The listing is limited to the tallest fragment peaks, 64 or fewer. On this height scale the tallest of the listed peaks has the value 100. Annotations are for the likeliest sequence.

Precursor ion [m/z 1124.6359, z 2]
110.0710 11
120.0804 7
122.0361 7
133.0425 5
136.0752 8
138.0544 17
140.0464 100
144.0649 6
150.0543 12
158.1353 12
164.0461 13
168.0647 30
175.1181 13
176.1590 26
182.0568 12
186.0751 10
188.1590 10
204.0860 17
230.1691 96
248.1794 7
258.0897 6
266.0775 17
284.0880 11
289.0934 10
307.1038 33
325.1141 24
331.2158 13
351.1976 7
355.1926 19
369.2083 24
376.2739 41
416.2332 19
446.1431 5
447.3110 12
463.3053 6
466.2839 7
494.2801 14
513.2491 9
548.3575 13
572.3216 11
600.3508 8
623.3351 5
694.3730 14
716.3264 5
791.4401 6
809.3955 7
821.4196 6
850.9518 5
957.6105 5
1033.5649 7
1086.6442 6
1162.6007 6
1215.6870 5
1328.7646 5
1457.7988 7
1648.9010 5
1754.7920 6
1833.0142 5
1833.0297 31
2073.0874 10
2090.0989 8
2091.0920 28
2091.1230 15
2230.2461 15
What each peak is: 376.2739 -> y1 +K(+229.16) | 447.3110 -> y2 +A | 548.3575 -> y3 +T | 791.4401 -> y5 +NE | 1033.5649 -> y7 +LE | 1162.6007 -> y8 +E | 1648.9010 -> y10 +K(+229.16)E | 1833.0297 -> y12 +AL | 416.2332 -> b2 +(+229.16)-AD | 600.3508 -> b4 +AL | 957.6105 -> b5 +K(+229.16) | 1086.6442 -> b6 +E | 1215.6870 -> b7 +E | 1328.7646 -> b8 +L | 1457.7988 -> b9 +E | 850.9518 -> b11^2 +NE | 230.1691 -> tag ion
Peptide call: (+229.16)-ADALK(+229.16)EELENETAK(+229.16)
Probability correct: 99%
Mods: a TMT 6/10/11-plex tag on the N-terminus, a TMT 6/10/11-plex tag on K5 and a TMT 6/10/11-plex tag on K14; Error: +0.3 ppm; Explained intensity: 30%; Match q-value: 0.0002; Protein match: Rho GTPase-activating protein 44 (NEMVEDRAFT_v1g159777, A7RKJ0); Observed mass: 2247.257 Da; Residues whose order the peaks leave open: A1-D2, A3-L4, N10-E11

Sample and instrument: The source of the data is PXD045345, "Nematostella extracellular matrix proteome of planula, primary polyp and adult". The biological source of the sample is Nematostella vectensis. Recorded for this sample: material: decellularized mesoglea (extracellular matrix). Peptides were produced with trypsin as the protease. The peptides were measured on Q Exactive.